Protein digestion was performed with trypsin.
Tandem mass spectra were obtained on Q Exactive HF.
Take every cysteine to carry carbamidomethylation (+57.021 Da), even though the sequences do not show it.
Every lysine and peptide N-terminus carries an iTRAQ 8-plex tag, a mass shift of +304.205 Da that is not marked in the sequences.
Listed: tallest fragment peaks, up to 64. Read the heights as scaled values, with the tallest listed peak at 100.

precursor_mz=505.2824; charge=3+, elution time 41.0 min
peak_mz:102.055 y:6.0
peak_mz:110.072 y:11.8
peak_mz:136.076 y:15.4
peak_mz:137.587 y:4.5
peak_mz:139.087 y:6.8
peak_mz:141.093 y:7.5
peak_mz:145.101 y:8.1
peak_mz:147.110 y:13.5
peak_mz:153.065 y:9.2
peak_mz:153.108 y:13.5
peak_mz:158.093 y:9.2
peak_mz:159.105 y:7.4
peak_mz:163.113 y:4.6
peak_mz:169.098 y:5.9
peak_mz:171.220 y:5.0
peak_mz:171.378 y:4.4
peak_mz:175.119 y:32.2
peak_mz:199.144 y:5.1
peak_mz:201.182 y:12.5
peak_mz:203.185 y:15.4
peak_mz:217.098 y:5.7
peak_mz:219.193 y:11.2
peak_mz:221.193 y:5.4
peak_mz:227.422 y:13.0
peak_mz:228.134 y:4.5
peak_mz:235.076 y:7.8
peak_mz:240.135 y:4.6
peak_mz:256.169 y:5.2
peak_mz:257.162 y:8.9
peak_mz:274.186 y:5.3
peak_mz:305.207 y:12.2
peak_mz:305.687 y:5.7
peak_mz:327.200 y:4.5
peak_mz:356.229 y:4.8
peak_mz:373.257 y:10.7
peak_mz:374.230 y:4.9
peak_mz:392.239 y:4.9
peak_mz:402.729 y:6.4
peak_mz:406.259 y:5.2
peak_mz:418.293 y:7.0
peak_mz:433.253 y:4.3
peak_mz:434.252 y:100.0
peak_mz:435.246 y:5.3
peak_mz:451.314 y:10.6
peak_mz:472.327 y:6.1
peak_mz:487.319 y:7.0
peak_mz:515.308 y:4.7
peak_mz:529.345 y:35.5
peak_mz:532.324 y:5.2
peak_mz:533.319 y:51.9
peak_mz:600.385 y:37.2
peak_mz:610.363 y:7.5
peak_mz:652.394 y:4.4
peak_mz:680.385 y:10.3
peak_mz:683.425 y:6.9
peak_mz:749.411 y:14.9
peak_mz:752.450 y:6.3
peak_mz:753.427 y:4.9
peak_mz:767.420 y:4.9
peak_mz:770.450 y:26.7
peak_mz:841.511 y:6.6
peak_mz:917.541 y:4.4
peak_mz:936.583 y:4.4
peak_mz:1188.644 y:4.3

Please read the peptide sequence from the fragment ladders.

Converting the precursor at m/z 505.2824 (3+) to neutral mass gives 1512.825 Da.

y-ion series, C-terminus onward, starting at 19.018 (water plus a proton):
y1 175.119: +156.101 = R
y2 274.186: +99.067 = V
y3 373.257: +99.071 = V
y4 472.327: +99.070 = V
y5 529.345: +57.018 = G
y6 600.385: +71.040 = A
From the final y ion to the full peptide (MH+): 913.45 = an unresolved gap

The b series goes from the N-terminus, and its starting value is a proton (1.007):
b1 434.252: +433.245 = E with the terminal +304.21
b2 533.319: +99.067 = V
b3 680.385: +147.066 = F
b4 767.420: +87.035 = S

From b 767.420, y 600.385 and the neutral mass: 147.03 = M(+15.99)

Peptide match EVFSM[+15.9949]AGVVVR; calc. mass 1512.828 Da.

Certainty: very strong, 99%
Marked peaks: 434.252 [b1] | 533.319 [b2] | 600.385 [y6] | 529.345 [y5] | 175.119 [y1] | 770.450 [y8-CH4SO] | 749.411 [b4-H2O] | 373.257 [y3] | 680.385 [b3] | 158.093 [y1-NH3] | 257.162 [y2-NH3] | 235.076 [SM[+15.9949] internal] | 472.327 [y4] | 102.055 [immonium E] | 274.186 [y2] | 406.259 [a1] | 199.144 [VV internal] | 767.420 [b4] | 356.229 [y3-NH3] | 515.308 [b2-H2O] | 228.134 [AGV internal] | 327.200 [AGVV internal] | 652.394 [a3]